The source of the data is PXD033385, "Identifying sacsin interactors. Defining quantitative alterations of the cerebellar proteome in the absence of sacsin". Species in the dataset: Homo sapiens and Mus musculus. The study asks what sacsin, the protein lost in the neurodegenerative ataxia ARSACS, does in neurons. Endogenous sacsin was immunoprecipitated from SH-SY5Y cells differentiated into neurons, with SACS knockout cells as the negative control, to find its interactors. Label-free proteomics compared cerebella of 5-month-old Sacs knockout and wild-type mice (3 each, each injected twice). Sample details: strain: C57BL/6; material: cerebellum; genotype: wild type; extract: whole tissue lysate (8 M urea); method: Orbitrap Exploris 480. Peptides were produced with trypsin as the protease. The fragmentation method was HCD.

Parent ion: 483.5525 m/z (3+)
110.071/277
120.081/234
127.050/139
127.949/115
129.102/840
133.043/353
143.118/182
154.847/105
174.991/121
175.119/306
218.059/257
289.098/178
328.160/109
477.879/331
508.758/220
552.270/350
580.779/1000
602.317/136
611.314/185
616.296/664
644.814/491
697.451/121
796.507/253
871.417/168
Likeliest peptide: C(+57.02)GAGSGAGGERWQR, fairly high, 90%
Mods: carbamidomethylation on C1; Monoisotopic mass: 1447.6375 Da; Precursor mass error: -1.3 ppm; Explained intensity: 61%; Bonds covered: 6 of 13; Precursor neutral mass: 1447.636 Da
Labelled peaks: a_1 133.043 | y_1 175.119 | b_2 218.059 | b_3 289.098 | p-NH3^3 477.879 | y_9^2 508.758 | y_10^2 552.270 | y_11^2 580.779 | y_12^2 616.296 | y_13^2 644.814 | y_7-NH3 871.417